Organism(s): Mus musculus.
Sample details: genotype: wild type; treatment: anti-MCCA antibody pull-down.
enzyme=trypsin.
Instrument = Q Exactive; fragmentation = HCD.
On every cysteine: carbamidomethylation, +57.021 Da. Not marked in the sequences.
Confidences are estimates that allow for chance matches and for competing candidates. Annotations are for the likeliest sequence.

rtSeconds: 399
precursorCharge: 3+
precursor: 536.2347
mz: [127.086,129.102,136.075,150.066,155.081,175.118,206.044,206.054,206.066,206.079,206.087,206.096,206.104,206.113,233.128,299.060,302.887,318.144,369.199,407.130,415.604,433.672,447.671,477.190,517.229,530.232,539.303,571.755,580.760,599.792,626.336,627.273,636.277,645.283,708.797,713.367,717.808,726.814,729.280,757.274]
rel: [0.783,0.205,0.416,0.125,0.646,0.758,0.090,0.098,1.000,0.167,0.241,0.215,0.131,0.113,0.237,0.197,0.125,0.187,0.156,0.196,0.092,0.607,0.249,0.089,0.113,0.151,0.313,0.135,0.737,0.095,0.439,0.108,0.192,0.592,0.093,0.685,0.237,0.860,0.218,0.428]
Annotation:
127.086,a2
136.075,imm Y
155.081,b2
175.118,y1
318.144,b3
369.199,y3
447.671,b9^2
517.229,y15^3
530.232,precursor-H2O^3
539.303,y5
626.336,y6
636.277,y13-H2O^2
645.283,y13^2
713.367,y7
717.808,y14-H2O^2
726.814,y14^2
729.280,a8
757.274,b8
Ranking:
  GPYESGSGHSSGLGHR with a sodium ion in place of a proton (+21.982 Da); the site is not settled 90%
Source protein: Hornerin (HRNR, Q86YZ3)
Precursor neutral mass: 1605.682 Da